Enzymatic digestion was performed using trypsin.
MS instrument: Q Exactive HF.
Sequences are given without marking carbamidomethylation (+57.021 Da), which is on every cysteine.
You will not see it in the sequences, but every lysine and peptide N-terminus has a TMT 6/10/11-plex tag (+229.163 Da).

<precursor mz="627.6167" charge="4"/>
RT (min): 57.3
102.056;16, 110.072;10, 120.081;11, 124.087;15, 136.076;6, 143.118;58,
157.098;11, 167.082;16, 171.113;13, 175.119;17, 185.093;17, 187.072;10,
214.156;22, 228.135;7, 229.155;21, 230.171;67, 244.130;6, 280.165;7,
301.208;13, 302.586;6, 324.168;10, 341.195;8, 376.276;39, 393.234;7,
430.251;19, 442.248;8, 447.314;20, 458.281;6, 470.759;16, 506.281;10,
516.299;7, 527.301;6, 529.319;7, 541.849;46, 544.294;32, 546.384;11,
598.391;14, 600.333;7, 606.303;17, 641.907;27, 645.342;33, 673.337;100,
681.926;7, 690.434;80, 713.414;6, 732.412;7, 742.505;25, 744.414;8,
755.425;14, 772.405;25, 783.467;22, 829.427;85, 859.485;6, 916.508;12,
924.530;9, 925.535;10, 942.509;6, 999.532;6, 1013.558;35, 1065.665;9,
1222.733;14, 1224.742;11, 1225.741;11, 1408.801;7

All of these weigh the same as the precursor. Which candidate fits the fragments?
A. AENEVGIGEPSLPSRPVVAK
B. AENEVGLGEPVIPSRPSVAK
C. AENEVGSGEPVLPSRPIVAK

Candidate A. Matching b and y ions: 17 for A, 14 for B and 9 for C.

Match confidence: 0.99
Peak assignments: 102.056 -> imm(E); 143.118 -> GI-CO internal; 157.098 -> VG internal; 167.082 -> PS-H2O internal; 171.113 -> GI internal; 185.093 -> PS internal; 187.072 -> GE internal; 228.135 -> GIG internal; 230.171 -> intact tag; 301.208 -> b1; 341.195 -> PSR internal; 376.276 -> y1; 430.251 -> b2; 447.314 -> y2; 516.299 -> a3; 541.849 -> y8 2+; 544.294 -> b3; 546.384 -> y3; 598.391 -> y9 2+; 641.907 -> y10 2+; 645.342 -> a4; 673.337 -> b4; 681.926 -> y11-NH3 2+; 690.434 -> y11 2+; 742.505 -> y5; 744.414 -> a5; 772.405 -> b5; 783.467 -> y13 2+; 829.427 -> b6; 942.509 -> b7; 999.532 -> b8; 1065.665 -> y8-NH3